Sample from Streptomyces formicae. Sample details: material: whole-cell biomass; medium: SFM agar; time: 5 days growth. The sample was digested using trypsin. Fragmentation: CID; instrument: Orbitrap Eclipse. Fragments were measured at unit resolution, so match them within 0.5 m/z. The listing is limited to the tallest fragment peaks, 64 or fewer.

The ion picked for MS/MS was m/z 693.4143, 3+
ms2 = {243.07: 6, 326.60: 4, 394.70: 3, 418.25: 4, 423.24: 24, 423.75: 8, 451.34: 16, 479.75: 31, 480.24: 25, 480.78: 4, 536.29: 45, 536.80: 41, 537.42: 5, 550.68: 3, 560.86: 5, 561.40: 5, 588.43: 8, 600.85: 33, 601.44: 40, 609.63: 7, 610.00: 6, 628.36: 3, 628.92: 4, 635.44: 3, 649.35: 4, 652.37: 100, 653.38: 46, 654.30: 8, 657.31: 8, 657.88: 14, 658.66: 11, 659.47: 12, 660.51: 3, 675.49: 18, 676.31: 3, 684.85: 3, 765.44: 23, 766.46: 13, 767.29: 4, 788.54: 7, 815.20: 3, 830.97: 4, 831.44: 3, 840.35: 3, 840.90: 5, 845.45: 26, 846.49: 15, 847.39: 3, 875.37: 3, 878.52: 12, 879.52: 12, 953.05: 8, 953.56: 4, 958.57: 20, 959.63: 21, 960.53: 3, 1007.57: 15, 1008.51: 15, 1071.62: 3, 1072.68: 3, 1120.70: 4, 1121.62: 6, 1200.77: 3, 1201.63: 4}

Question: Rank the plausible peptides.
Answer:
  [TMTpro]-ALVAEGLLELLPHSGVR (99%)

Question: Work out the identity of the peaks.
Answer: 418.25 = y4; 652.37 = y6; 765.44 = y7; 878.52 = y8; 1007.57 = y9; 1120.70 = y10; 560.86 = y10²⁺; 588.43 = b3; 659.47 = b4; 788.54 = b5; 845.45 = b6; 423.24 = b6²⁺; 958.57 = b7; 479.75 = b7²⁺; 1071.62 = b8; 536.29 = b8²⁺; 1200.77 = b9; 600.85 = b9²⁺; 657.88 = b10²⁺; 830.97 = b13²⁺; 653.38 = y6+i; 660.51 = b4+i; 766.46 = y7+i; 846.49 = b6+i